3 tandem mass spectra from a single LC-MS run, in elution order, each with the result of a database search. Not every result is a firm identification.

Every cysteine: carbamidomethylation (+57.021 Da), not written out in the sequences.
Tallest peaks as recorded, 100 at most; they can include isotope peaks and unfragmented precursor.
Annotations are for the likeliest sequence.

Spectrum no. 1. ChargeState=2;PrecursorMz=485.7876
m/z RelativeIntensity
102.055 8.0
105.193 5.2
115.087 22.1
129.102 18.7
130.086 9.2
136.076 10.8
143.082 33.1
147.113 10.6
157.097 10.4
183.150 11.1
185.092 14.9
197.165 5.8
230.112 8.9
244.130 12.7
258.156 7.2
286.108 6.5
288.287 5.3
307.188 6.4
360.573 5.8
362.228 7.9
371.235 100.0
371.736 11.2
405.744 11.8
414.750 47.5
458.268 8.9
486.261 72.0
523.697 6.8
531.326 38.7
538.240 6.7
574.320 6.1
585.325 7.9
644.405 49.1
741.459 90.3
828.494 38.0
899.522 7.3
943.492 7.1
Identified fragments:
  147.113 y1
  531.326 y4
  644.405 y5
  741.459 y6
  371.235 y6++
  828.494 y7
  414.750 y7++
  899.522 y8
  143.082 b2
  230.112 b3
  129.102 y1-H2O
  130.086 y1-NH3
  362.228 y6-H2O++
  405.744 y7-H2O++
  115.087 a2
  157.097 int(SP-CO)
  185.092 int(SP)
  102.055 imm(E)
  371.736 y6++ isotope
Peptide: AASPIERVK
Confidence: firm, 99%

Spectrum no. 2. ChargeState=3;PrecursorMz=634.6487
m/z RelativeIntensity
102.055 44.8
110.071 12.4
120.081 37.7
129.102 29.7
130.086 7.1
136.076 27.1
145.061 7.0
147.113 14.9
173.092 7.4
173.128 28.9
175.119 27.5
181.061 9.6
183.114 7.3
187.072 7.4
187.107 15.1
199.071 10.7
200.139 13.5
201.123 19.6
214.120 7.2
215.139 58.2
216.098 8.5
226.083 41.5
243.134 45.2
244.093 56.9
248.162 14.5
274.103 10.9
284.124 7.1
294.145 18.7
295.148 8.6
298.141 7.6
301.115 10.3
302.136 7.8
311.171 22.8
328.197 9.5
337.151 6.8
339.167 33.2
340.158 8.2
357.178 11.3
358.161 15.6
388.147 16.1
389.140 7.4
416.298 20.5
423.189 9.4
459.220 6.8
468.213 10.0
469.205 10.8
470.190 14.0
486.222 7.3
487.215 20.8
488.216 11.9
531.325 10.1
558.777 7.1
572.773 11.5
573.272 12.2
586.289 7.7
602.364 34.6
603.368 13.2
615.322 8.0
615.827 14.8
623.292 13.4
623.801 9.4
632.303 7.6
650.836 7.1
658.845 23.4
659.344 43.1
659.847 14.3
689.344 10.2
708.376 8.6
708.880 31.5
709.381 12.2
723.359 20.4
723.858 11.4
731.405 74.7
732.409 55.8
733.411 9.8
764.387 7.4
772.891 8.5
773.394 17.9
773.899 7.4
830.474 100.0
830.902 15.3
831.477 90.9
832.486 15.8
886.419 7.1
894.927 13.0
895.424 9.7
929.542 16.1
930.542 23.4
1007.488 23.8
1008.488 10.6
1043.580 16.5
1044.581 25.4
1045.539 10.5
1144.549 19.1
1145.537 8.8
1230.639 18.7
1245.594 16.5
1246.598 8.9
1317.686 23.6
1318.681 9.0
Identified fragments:
  175.119 y1
  416.298 y3
  531.325 y4
  602.364 y5
  731.405 y6
  830.474 y7
  929.542 y8
  1044.581 y9
  1230.639 y11
  615.827 y11++
  1317.686 y12
  659.344 y12++
  708.880 y13++
  773.394 y14++
  244.093 b2
  357.178 b3
  486.222 b4
  200.139 y3-NH3++
  650.836 y12-NH3++
  764.387 y14-H2O++
  226.083 b2-H2O
  339.167 b3-H2O
  340.158 b3-NH3
  468.213 b4-H2O
  102.055 a1
  216.098 a2
  145.061 int(SG)
  187.072 int(GE)
  187.107 int(VS)
  215.139 int(LE-CO)
  243.134 int(LE)
  274.103 int(SGE)
  603.368 y5 isotope
  659.847 y12++ isotope
  709.381 y13++ isotope
  732.409 y6 isotope
  733.411 y6 2nd isotope
  773.899 y14++ isotope
  831.477 y7 isotope
  832.486 y7 2nd isotope
  1318.681 y12 isotope
Peptide: ENLEVSGEN[Deamidated]VVEADLKR
Confidence: good, 85%
Could also be: none of these - speculative, 15%

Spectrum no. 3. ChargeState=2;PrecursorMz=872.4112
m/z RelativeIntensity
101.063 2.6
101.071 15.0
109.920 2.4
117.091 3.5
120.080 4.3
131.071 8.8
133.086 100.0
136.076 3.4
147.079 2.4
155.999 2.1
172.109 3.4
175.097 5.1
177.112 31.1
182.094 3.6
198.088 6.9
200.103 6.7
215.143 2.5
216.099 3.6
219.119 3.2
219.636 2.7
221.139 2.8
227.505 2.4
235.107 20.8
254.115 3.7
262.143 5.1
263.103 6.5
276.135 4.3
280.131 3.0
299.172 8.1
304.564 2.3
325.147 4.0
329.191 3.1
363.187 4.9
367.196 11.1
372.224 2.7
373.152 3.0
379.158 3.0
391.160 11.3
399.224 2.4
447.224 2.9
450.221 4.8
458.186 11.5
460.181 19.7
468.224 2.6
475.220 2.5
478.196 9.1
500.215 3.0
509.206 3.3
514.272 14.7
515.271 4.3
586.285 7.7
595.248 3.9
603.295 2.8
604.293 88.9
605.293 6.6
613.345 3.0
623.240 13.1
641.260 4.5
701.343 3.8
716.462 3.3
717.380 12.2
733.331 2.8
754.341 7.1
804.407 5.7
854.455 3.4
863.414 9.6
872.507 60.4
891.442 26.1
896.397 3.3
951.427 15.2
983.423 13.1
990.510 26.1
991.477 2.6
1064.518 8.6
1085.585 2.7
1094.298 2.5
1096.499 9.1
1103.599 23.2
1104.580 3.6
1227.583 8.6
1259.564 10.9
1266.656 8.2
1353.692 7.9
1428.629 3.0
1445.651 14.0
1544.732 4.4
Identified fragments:
  329.191 y3
  733.331 y6
  896.397 y7
  983.423 y8
  1096.499 y9
  1259.564 y10
  1445.651 y11
  1544.732 y12
  200.103 b2
  299.172 b3
  1428.629 y11-NH3
  182.094 b2-H2O
  468.224 b4-NH3
  101.071 a1
  172.109 a2
  863.414 precursor-H2O++
  136.076 imm(Y)
Peptide: QAVWYISYGEW[Dioxidation]GPR
Confidence: tentative, 60%
Could also be: QAVW[Dioxidation]YISYGEWGPR - speculative, 10%; none of these - speculative, 30%
The peaks do not settle the modification site.

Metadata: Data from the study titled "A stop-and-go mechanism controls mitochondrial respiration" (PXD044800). Origin (species): Saccharomyces cerevisiae. Experimental condition: material: mitochondria. Protease for the digest: trypsin. Mass spectrometer: Orbitrap Exploris 480.